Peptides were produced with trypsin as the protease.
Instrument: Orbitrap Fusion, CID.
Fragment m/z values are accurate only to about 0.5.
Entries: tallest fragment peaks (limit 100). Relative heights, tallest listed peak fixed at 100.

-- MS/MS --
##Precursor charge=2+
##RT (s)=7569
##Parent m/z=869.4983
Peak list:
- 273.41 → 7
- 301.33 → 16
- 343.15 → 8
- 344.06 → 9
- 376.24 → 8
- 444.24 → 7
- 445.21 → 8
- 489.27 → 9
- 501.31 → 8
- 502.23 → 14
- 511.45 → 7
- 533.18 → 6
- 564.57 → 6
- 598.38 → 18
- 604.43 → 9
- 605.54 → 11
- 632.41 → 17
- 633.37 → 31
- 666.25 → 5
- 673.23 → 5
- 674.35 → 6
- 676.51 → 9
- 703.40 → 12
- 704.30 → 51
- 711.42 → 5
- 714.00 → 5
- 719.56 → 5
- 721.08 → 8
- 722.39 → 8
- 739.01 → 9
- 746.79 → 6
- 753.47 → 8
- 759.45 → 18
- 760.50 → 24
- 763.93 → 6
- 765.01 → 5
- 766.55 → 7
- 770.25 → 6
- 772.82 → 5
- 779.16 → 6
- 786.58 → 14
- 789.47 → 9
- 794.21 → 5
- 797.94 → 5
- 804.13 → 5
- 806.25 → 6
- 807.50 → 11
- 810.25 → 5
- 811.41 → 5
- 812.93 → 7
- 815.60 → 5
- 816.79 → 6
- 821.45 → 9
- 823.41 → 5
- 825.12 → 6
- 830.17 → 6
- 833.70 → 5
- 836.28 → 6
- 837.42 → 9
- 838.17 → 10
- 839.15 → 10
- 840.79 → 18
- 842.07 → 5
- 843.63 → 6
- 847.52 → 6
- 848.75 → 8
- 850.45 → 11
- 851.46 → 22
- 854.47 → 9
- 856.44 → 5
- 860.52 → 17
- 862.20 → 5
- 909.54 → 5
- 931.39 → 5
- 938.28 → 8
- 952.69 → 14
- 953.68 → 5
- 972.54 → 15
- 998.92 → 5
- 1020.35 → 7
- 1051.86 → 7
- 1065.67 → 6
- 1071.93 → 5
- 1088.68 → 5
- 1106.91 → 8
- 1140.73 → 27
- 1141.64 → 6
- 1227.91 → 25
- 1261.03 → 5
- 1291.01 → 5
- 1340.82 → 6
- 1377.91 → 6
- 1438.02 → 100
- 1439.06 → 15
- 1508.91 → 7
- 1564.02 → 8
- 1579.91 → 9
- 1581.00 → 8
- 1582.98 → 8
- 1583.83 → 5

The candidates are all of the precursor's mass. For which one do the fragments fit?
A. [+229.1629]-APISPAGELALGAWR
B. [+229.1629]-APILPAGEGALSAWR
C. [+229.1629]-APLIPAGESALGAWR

A, sequence [+229.1629]-APISPAGELALGAWR.

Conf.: very high, 99%
Fragment assignments:
ion	m/z
a1	273.41
b1	301.33
y2-H2O	343.15
y4	489.27
b3	511.45
b4	598.38
y12-H2O++	605.54
y14++	719.56
b6	766.55
y7	786.58
parent-H2O++	860.52
b8	952.69
b8 isotope	953.68
y9	972.54
b9	1065.67
y11	1140.73
y11 isotope	1141.64
y12	1227.91
y13	1340.82
b13	1377.91
y14	1438.02
y14 isotope	1439.06
b14	1564.02